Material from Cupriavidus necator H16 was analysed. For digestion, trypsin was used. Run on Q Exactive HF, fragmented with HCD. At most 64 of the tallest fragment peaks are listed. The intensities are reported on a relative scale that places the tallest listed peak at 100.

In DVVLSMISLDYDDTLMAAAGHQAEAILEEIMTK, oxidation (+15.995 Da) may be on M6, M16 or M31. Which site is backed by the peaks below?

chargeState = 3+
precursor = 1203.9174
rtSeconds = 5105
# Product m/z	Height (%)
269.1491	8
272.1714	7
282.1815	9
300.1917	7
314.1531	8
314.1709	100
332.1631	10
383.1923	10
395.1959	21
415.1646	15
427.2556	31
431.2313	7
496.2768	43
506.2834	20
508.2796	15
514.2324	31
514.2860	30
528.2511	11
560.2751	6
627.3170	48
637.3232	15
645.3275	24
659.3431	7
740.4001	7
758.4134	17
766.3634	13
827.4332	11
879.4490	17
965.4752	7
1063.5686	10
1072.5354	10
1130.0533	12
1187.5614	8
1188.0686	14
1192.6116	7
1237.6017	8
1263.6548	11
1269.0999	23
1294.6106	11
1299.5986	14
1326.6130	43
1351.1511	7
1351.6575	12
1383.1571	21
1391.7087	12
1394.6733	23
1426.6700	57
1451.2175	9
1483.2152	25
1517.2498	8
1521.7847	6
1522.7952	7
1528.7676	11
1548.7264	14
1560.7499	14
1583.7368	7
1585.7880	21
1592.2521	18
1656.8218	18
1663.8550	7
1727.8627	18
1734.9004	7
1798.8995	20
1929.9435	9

Judged by y3 at 395.1959, y14 at 1585.7880 and y17 at 1798.8995, the fit is to M31 and not to M16. With the modification on M31 there is a fit to y24^2 at 1326.6130, y26^2 at 1426.6700 and y27^2 at 1483.2152; with it on M6 there is not. Modified at M31: DVVLSMISLDYDDTLMAAAGHQAEAILEEIM(ox)TK.

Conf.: 99%
Peak identities: 282.1815 -> VLS-H2O internal | 300.1917 -> VLS internal | 314.1531 -> LSM-H2O internal | 314.1709 -> b3 | 332.1631 -> LSM internal | 395.1959 -> y3 | 427.2556 -> b4 | 431.2313 -> VLSM internal | 496.2768 -> b5-H2O | 508.2796 -> y4 | 514.2860 -> b5 | 627.3170 -> b6-H2O | 637.3232 -> y5 | 645.3275 -> b6 | 740.4001 -> b7-H2O | 758.4134 -> b7 | 766.3634 -> y6 | 827.4332 -> b8-H2O | 879.4490 -> y7 | 965.4752 -> y18^2 | 1063.5686 -> y9 | 1072.5354 -> y20^2 | 1130.0533 -> y21^2 | 1187.5614 -> y22^2 | 1188.0686 -> y22^2 isotope | 1192.6116 -> y10 | 1263.6548 -> y11 | 1269.0999 -> y23^2 | 1294.6106 -> y24-CH4SO^2 | 1326.6130 -> y24^2 | 1351.1511 -> y25-CH4SO^2 | 1351.6575 -> y25-CH4SO^2 isotope | 1383.1571 -> y25^2 | 1391.7087 -> y12 | 1394.6733 -> y26-CH4SO^2 | 1426.6700 -> y26^2 | 1451.2175 -> y27-CH4SO^2 | 1483.2152 -> y27^2 | 1521.7847 -> y14-CH4SO | 1522.7952 -> y14-CH4SO isotope | 1528.7676 -> y13 | 1548.7264 -> y28^2 | 1583.7368 -> y29-NH3^2 | 1585.7880 -> y14 | 1592.2521 -> y29^2 | 1656.8218 -> y15 | 1663.8550 -> y16-CH4SO | 1727.8627 -> y16 | 1734.9004 -> y17-CH4SO | 1798.8995 -> y17 | 1929.9435 -> y18